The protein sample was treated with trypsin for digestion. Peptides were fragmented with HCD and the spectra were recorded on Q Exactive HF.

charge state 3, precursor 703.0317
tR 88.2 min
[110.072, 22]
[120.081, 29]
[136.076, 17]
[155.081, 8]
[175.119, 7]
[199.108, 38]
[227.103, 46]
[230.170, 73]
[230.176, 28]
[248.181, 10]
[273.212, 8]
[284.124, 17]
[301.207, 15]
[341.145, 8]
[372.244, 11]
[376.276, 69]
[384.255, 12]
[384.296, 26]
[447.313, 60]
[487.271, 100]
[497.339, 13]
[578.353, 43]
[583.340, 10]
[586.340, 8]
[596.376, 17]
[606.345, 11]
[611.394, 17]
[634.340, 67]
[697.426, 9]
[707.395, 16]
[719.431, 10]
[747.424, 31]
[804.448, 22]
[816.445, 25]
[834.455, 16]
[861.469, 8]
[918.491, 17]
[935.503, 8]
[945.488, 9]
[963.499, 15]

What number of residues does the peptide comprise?
It contains 16 residues.

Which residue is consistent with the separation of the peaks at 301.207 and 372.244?
The gap comes to 71.037. The residue that fits is alanine (A), residue mass 71.037.

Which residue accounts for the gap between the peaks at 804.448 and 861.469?
The distance between the peaks is 57.021, which fits the residue mass of glycine (G), 57.021.

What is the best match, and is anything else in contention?
[TMT6plex]-AADFLSEPEGGPEMAK[TMT6plex]
How sure: secure

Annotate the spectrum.
120.081	imm(F)
155.081	internal GP
199.108	internal EP-CO
227.103	internal EP
230.170	intact tag
273.212	a1
284.124	internal PEG
301.207	b1
341.145	internal PEGG
372.244	b2
376.276	y1
447.313	y2
487.271	b3
578.353	y3
606.345	a4
634.340	b4
707.395	y4
719.431	a5
747.424	b5
804.448	y5
816.445	b6-H2O
834.455	b6
861.469	y6
918.491	y7
935.503	a7
945.488	b7-H2O
963.499	b7

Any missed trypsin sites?
No missed sites.

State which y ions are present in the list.
y1, y2, y3, y4, y5, y6 and y7.